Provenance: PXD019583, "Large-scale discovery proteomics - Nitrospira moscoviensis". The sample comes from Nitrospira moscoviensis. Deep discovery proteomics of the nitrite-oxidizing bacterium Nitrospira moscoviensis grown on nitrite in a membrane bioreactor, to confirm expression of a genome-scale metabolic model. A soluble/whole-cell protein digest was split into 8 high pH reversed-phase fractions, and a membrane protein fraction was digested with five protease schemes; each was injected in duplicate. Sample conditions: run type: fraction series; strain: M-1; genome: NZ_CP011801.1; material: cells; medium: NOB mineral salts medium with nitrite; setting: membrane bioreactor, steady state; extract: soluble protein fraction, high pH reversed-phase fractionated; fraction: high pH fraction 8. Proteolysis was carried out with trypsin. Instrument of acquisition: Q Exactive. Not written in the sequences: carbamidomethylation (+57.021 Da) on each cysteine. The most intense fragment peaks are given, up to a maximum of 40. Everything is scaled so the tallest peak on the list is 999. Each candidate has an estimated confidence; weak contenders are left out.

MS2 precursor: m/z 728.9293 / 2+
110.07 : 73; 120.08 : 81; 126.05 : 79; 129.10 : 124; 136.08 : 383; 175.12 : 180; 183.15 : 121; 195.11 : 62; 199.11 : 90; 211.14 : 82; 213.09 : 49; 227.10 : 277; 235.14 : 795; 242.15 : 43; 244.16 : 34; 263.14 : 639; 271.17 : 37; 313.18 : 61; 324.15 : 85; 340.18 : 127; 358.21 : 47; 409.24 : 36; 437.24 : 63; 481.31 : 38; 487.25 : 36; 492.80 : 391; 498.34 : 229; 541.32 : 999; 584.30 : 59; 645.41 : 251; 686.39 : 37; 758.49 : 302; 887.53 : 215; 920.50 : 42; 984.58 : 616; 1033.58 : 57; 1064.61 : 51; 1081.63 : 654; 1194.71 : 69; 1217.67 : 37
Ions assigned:
* 175.12 = y1
* 498.34 = y4
* 645.41 = y5
* 758.49 = y6
* 887.53 = y7
* 984.58 = y8
* 492.80 = y8(2+)
* 1081.63 = y9
* 541.32 = y9(2+)
* 1194.71 = y10
* 263.14 = b2
* 271.17 = y2-NH3
* 481.31 = y4-NH3
* 1064.61 = y9-NH3
* 358.21 = b3-H2O
* 235.14 = a2
* 183.15 = int LP-CO
* 195.11 = int PP
* 199.11 = int PE-CO
* 211.14 = int LP
* 227.10 = int PE
* 324.15 = int PPE
* 340.18 = int PEI
* 437.24 = int LPPE
* 487.25 = int PEIF
* 584.30 = int PPEIF
* 120.08 = imm(F)
* 136.08 = imm(Y)
Peptide call: YVLPPEIFPILR (0.99)
Chemical formula: C73H113N15O16; Theoretical neutral mass: 1455.8490 Da; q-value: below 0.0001; Protein match: UTP--glucose-1-phosphate uridylyltransferase (galU, A0A0K2GG59); Residues: 208-219; Protein's organism: Nitrospira moscoviensis; Observed mass: 1455.844 Da; Order taken from the database: Y1-V2, P9-L11